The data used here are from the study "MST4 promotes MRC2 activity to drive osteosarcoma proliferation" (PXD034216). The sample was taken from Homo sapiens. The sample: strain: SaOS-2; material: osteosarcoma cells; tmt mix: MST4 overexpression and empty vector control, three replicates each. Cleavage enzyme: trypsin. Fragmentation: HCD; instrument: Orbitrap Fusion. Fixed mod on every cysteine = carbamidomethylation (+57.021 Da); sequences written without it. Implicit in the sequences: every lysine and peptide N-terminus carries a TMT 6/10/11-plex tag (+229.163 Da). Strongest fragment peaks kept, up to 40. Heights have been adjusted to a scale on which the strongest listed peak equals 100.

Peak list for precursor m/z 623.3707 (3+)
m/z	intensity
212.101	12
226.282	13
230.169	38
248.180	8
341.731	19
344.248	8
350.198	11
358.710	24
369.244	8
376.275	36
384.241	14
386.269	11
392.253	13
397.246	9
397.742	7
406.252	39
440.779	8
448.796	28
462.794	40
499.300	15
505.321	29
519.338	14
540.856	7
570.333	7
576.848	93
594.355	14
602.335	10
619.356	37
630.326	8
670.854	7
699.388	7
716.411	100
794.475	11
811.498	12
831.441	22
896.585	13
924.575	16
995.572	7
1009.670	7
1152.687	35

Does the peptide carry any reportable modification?
Negative.

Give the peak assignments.
  212.101 internal PN
  230.169 whole tag
  350.198 y4-NH3++
  358.710 y4++
  376.275 y1
  386.269 b1
  397.246 b5-H2O++
  397.742 b5-NH3++
  406.252 b5++
  462.794 b6++
  505.321 y2
  519.338 b7++
  576.848 b8++
  594.355 b3-NH3
  602.335 y3-NH3
  619.356 y3
  699.388 y4-NH3
  716.411 y4
  794.475 b5-NH3
  811.498 b5
  831.441 y5
  896.585 a6
  924.575 b6
  1152.687 b8

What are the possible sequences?
RPQVTLLDPNEK
Estimated probability: 0.99
Runners-up: none found

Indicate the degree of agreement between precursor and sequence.
Against the calculated m/z of 623.3717, the error is -1.6 ppm.

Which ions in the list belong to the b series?
b1, b5, b6, b7 and b8.